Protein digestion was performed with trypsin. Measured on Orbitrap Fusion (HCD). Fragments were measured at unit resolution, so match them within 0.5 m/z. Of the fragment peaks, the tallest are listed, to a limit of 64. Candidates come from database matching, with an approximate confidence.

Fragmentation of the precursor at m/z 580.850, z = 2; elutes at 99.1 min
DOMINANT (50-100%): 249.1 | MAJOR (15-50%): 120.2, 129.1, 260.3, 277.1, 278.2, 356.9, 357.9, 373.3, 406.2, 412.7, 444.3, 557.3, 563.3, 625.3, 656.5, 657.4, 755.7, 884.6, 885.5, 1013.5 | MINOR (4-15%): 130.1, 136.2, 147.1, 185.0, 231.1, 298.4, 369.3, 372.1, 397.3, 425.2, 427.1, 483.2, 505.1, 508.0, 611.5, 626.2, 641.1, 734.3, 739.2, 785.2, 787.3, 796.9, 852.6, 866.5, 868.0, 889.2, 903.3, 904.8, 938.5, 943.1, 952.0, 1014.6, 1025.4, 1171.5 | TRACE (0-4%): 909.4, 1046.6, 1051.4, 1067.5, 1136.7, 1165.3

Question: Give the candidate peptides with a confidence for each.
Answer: FEEVVLALLK
Confidence: 99%
Other contenders: none found

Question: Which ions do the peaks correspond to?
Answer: 147.1 y1, 260.3 y2, 373.3 y3, 444.3 y4, 557.3 y5, 656.5 y6, 884.6 y8, 1013.5 y9, 277.1 b2, 406.2 b3, 505.1 b4, 1014.6 b9, 129.1 y1-18, 866.5 y8-18, 249.1 a2

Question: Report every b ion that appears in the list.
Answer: b2, b3, b4 and b9.

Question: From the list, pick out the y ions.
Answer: y1, y2, y3, y4, y5, y6, y8 and y9.